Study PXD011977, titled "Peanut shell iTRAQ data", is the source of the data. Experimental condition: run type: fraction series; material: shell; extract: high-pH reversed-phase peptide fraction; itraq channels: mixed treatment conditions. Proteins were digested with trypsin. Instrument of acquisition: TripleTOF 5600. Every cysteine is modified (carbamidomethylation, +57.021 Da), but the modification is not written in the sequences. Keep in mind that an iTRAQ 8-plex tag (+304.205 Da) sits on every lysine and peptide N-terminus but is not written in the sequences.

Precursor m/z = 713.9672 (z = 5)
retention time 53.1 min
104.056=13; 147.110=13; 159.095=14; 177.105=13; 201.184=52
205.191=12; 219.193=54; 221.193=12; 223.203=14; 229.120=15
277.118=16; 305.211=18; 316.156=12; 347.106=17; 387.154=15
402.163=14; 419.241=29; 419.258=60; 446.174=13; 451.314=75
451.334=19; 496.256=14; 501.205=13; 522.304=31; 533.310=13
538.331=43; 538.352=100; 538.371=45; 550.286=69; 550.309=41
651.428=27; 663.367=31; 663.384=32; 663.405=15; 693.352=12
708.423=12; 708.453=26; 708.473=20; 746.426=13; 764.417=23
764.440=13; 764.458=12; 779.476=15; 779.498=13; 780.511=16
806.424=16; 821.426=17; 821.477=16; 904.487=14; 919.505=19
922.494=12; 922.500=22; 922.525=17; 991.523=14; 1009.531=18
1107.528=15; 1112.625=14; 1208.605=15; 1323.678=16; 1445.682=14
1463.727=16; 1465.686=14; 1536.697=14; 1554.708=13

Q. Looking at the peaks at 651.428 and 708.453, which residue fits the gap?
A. That is a gap of 57.025, so it matches glycine (G) (residue mass 57.021).

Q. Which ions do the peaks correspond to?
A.
ion	m/z
y1 +K	451.314
y2 +S	538.352
y3 +I	651.428
y4 +G	708.453
y5 +A	779.498
y8 +GFE	1112.625
b1 +N	419.258
b2 +M	550.286
b3 +I	663.384
b4 +T	764.417
b6 +GT	922.494
b7 +S	1009.531
b9 +QA	1208.605
b12 +DCA	1554.708
b4-18	746.426
b6-18	904.487
b7-18	991.523
b11-18	1465.686
b12-18	1536.697
a2	522.304
int FE	277.118
int SQAD	402.163
immonium M	104.056
whole tag	305.211

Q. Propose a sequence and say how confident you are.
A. NMITGTSQADCAVLIIDSTTGGFEAGISK
Estimated confidence: very strong, 99%
Runners-up: -

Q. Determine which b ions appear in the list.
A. b1, b2, b3, b4, b6, b7, b9 and b12.

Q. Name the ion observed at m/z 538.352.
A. The ion y2 accounts for m/z 538.352: the last 2 residues (SK), charge 1+.

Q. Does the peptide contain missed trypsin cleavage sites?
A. Missed cleavages: none.